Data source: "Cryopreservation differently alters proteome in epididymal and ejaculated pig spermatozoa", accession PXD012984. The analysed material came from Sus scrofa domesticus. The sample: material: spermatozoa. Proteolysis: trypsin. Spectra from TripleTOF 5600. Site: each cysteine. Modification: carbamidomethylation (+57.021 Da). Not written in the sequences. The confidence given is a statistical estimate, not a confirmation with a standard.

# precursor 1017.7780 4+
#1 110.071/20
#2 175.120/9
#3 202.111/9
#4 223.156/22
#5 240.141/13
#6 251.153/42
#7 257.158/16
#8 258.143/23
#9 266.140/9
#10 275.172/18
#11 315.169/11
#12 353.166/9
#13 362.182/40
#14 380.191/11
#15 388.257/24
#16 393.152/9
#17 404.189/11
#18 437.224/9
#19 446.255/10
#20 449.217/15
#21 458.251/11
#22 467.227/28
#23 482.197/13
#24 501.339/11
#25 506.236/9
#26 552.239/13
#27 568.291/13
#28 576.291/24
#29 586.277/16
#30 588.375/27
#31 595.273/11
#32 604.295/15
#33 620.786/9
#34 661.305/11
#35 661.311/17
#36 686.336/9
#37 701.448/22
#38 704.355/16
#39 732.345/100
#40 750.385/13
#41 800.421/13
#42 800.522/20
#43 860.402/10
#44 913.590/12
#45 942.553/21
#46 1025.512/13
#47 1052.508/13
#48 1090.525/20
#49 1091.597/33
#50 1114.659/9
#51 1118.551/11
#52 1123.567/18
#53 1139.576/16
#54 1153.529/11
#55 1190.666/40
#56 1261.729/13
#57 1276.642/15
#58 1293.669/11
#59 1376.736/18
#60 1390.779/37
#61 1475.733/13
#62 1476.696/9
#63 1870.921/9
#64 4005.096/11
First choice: HLESHGAPGPSTSLKENQHLDSQKLDM[Oxidation]SNIVLSLIQK (99%)
Modifications: oxidation on M27; Intensity explained: 57%; Protein match: A-kinase anchoring protein 4 (AKAP4, A0A286ZWH7); Location: 607-643; Residues whose order the peaks leave open: H1-L2, P8-T12, S13-L14, E16-Q18, H19-D21, S22-L25, M27-N29, Q36-K37
Labelled peaks:
immonium H: 110.071
a2: 223.156
b2: 251.153
y2-NH3: 258.143
y2: 275.172
int(SNI): 315.169
b3-H2O: 362.182
b3: 380.191
y3: 388.257
b4-H2O: 449.217
b4: 467.227
y4: 501.339
a5: 576.291
b12^2+: 586.277
y5: 588.375
b5: 604.295
b13-H2O^2+: 620.786
b6: 661.305
b14^2+: 686.336
y6: 701.448
b7: 732.345
b15^2+: 750.385
y7: 800.522
y8: 913.590
b29^3+: 1052.508
b21^2+: 1118.551
b12-H2O: 1153.529
y11: 1261.729
y22-NH3^2+: 1276.642
y12: 1376.736
b18: 1870.921